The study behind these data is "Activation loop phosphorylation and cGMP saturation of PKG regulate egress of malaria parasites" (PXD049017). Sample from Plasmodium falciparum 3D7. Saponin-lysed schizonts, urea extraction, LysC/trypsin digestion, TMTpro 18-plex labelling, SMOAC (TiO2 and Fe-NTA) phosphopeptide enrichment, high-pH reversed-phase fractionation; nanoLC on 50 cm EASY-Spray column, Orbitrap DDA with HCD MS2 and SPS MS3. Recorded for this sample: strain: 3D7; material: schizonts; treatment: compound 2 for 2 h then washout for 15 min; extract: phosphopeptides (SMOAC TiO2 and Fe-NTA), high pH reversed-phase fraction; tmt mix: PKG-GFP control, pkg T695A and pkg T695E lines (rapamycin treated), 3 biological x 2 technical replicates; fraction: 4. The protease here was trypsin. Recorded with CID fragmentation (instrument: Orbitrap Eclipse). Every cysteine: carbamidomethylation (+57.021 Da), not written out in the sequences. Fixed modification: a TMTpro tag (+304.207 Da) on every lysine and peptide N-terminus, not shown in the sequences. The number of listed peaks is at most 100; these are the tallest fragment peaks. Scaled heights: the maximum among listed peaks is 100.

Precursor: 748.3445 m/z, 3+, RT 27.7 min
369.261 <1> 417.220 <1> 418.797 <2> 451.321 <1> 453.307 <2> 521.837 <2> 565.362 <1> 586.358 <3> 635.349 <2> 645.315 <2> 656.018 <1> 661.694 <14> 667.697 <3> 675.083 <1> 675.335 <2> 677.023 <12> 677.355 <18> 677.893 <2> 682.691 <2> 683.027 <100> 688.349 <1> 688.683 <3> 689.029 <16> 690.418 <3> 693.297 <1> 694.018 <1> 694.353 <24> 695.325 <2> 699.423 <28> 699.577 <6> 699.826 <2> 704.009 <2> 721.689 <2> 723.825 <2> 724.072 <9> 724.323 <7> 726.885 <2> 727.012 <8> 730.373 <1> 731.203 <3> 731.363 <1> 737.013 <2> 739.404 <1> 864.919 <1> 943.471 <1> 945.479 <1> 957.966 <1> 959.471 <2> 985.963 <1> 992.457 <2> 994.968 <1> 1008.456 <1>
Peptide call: KVS(+79.97)HENS(+79.97)M(+15.99)ENQR (0.90)
Chemical formula: C73[13C]14H147N23[15N]4O35P2S; Mass error: +0.7 ppm; Matched intensity: 8%; From protein: Uncharacterized protein (PF3D7_1413700, Q8ILV8); Species: Plasmodium falciparum; Observed mass: 2242.012 Da
Fragment matches:
m/z 727.012: p-CH4SO+++
m/z 586.358: b5-H3PO4++
m/z 521.837: b4-H3PO4++
m/z 726.885: b7-H3PO4++
m/z 453.307: b3-H3PO4++
m/z 418.797: b2++
m/z 635.349: b5++
m/z 369.261: b1++
m/z 693.297: y5
m/z 417.220: y3
m/z 985.963: b11-H3PO4++
m/z 864.919: b9-H3PO4++